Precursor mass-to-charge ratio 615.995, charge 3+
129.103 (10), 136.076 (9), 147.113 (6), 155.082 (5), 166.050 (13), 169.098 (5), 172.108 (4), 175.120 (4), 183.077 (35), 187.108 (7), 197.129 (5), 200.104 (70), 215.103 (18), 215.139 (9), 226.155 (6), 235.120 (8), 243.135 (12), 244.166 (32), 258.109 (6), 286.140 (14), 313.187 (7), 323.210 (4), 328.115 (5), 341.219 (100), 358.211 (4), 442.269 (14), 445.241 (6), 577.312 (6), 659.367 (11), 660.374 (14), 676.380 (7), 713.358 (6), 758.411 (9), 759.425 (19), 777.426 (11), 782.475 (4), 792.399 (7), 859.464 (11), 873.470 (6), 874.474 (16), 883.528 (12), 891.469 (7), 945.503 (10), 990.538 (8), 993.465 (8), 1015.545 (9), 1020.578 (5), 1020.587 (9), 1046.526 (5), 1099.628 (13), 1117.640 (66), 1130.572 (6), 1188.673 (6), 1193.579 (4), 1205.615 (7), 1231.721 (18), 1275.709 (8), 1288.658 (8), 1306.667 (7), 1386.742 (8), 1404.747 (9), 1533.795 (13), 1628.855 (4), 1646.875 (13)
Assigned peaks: [(147.113, "y(1) +K"), (244.166, "y(2) +P"), (341.219, "y(3) +P"), (442.269, "y(4) +T"), (782.475, "y(7) +QIV"), (883.528, "y(8) +T"), (1020.587, "y(9) +H"), (1117.640, "y(10) +P"), (1188.673, "y(11) +A"), (1275.709, "y(12) +S"), (1404.747, "y(13) +E"), (1533.795, "y(14) +E"), (1646.875, "y(15) +L"), (200.104, "b(2) +AQ"), (313.187, "b(3) +L"), (129.103, "y(1)-18"), (226.155, "y(2)-18"), (323.210, "y(3)-18"), (1099.628, "y(10)-18"), (1386.742, "y(13)-18"), (1628.855, "y(15)-18"), (183.077, "b(2)-17"), (172.108, "a(2)"), (169.098, "int. AP"), (215.139, "int. LE-28"), (235.120, "int. PH"), (243.135, "int. LE"), (577.312, "int. PHTQI"), (676.380, "int. PHTQIV")]
Hits:
1. AQLEESAPHTQIVTPPK (99%)
Modifications: none
Formula: C81H132N22O27
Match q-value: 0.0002
Source protein: Chaplin domain-containing protein (SRIMR7_33170, A0ABY3Z9N9)
Location: 224-240
Order taken from the database: A1-Q2, Q11-V13

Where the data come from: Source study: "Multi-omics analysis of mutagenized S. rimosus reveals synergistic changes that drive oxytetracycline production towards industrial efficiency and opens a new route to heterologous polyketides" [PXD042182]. Organism of origin: Streptomyces rimosus subsp. rimosus. Sample details: material: cells. The digestion used trypsin. Spectra from Q Exactive HF. Multiply charged fragments may be listed at their singly charged m/z, since the data were charge-deconvoluted.